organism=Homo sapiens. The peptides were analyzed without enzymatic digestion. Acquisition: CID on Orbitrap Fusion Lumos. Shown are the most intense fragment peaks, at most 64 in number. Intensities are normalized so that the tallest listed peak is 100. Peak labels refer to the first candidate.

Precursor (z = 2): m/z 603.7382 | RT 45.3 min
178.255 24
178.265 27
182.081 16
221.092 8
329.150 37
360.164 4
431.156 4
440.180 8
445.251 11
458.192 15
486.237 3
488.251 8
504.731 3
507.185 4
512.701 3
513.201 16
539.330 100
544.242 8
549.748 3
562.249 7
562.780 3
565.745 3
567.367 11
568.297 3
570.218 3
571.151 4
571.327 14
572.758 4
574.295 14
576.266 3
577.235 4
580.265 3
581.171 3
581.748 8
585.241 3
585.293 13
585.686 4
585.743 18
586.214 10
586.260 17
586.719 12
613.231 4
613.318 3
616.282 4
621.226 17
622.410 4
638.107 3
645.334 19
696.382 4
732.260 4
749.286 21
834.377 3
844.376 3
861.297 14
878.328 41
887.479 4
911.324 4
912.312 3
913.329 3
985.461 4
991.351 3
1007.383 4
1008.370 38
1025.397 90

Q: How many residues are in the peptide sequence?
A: 9 residues.

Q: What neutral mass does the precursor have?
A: 1205.462 Da [(m/z − 1.00728) × 2].

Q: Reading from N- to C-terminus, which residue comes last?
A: Y (tyrosine).

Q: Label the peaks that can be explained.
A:
182.081,y1
329.150,y2
440.180,y3-H2O
458.192,y3
507.185,b4
621.226,b5
732.260,b6-NH3
749.286,b6
861.297,b7-NH3
878.328,b7
1007.383,b8-H2O
1008.370,b8-NH3
1025.397,b8

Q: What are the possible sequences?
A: YNNDNQEFY (0.99)
Likely interfering peptide: EGDFLAEGGGVR, charge 2, m/z 603.79; its peaks: y5 445.251, b5 562.249, y6 574.295, y7 645.334